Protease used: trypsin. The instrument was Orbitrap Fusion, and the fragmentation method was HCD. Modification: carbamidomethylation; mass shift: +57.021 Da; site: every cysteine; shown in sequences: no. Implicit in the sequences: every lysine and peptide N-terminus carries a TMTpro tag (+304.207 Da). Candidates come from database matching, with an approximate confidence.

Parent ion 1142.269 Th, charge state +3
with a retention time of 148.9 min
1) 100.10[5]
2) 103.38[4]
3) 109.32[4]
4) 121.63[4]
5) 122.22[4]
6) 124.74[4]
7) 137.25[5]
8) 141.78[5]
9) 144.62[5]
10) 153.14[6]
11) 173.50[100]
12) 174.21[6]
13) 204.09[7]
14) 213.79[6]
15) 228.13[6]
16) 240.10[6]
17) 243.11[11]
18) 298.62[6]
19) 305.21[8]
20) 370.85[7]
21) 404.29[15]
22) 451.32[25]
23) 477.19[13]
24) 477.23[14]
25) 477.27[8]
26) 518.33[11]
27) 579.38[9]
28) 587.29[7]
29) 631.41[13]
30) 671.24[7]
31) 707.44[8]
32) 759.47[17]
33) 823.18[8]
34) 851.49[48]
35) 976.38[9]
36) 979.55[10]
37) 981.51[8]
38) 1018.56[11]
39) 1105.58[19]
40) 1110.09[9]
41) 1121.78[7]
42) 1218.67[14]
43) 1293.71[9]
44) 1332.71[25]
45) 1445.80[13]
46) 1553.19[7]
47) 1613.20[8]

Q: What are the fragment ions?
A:
m/z 451.32: y1
m/z 579.38: y2
m/z 707.44: y3
m/z 851.49: y5
m/z 979.55: y6
m/z 1293.71: y10
m/z 404.29: b1
m/z 518.33: b3
m/z 631.41: b4
m/z 759.47: b5
m/z 1018.56: b8
m/z 1105.58: b9
m/z 1218.67: b10
m/z 1332.71: b11
m/z 1445.80: b12
m/z 981.51: y16-H2O++
m/z 228.13: int(LN)
m/z 243.11: int(QN)
m/z 305.21: cleaved tag

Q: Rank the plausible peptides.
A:
1. VGGLQGSDSLNIQQNQTSGGSLQGSQQK (very high, 99%)

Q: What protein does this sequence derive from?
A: Transcription factor Sp1 (Sp1, O89090), residues 361 to 388.

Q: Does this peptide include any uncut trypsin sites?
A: No missed cleavages.

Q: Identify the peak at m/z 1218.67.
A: Ion: b10. m/z: 1218.67. Corresponds to the first 10 residues (VGGLQGSDSL), charge 1+.

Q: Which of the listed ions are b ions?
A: b1, b3, b4, b5, b8, b9, b10, b11 and b12.